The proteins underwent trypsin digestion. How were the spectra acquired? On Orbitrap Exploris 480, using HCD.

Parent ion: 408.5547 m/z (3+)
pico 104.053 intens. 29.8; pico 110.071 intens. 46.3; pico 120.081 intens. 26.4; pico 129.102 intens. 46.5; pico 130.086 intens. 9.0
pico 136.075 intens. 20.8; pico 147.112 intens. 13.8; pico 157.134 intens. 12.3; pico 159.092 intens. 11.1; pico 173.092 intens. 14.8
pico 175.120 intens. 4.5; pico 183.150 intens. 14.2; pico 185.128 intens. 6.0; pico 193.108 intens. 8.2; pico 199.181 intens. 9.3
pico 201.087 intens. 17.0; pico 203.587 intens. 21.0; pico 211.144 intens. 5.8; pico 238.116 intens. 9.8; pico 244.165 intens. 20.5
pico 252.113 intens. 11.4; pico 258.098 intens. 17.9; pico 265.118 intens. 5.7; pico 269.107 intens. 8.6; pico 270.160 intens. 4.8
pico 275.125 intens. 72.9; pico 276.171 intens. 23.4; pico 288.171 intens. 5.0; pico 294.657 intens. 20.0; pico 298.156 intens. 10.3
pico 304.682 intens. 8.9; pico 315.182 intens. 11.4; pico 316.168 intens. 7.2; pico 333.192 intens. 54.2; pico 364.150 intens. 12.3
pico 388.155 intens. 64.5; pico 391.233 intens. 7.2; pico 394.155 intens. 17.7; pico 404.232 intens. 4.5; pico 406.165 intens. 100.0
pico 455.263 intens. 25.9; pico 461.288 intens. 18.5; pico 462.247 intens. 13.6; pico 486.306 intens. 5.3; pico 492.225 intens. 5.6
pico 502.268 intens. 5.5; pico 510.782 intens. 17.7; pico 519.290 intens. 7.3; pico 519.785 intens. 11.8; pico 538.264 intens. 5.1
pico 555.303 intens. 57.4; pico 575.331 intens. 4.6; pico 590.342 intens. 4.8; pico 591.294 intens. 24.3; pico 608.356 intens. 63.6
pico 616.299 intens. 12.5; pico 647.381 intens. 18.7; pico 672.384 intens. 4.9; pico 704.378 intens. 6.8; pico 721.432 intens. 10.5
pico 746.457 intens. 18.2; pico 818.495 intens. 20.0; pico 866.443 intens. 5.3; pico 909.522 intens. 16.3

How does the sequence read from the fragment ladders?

The neutral mass is 1222.642 Da for the 3+ precursor at m/z 408.5547.

We read the y series from the C-terminus, starting from water plus a proton (19.018):
y1 147.112: +128.094 = K
y2 333.192: +186.080 = W
y3 461.288: +128.096 = K
y4 608.356: +147.068 = F
y6 818.495: +210.139 = a gap (could be L/I + P, in either order)
Going from the last y ion to the whole peptide (MH+): 405.15 = residues left unassigned

b series, N-terminal residue first, counted from a proton (1.007):
b2 275.125: +274.118 = a mass that would fit H + H
b3 406.165: +131.040 = M
b5 616.299: +210.134 = a gap (could be L/I + P, in either order)

Result: [274.118 Da]M[210.134 Da]FKWK, incomplete where a mass is shown.

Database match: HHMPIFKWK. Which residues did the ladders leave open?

274.118 = HH (calculated 274.118)
210.134 = PI (calculated 210.137)
Peptide mass: 1222.643 Da (calculated).

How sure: 0.99
Fragment assignments: y1 at 147.112, y2 at 333.192, y3 at 461.288, y4 at 608.356, y4++ at 304.682, y6 at 818.495, b2 at 275.125, b3 at 406.165, b3++ at 203.587, b4++ at 252.113, b5 at 616.299, y1-H2O at 129.102, y1-NH3 at 130.086, y2-H2O at 315.182, y2-NH3 at 316.168, y4-H2O at 590.342, b3-H2O at 388.155, internal-PI-CO at 183.150, internal-PI at 211.144, internal-HM at 269.107, internal-FK at 276.171, internal-FKW at 462.247, internal-PIFK at 486.306, internal-IFKW at 575.331, internal-PIFKW at 672.384, M immonium at 104.053, H immonium at 110.071, F immonium at 120.081, W immonium at 159.092
Likely interfering peptide: IAEYVKQFPK, 3+, precursor 408.23. Ions: b2 at 185.128, y2 at 244.165, y3 at 391.233, y4 at 519.290, y6 at 746.457, y7 at 909.522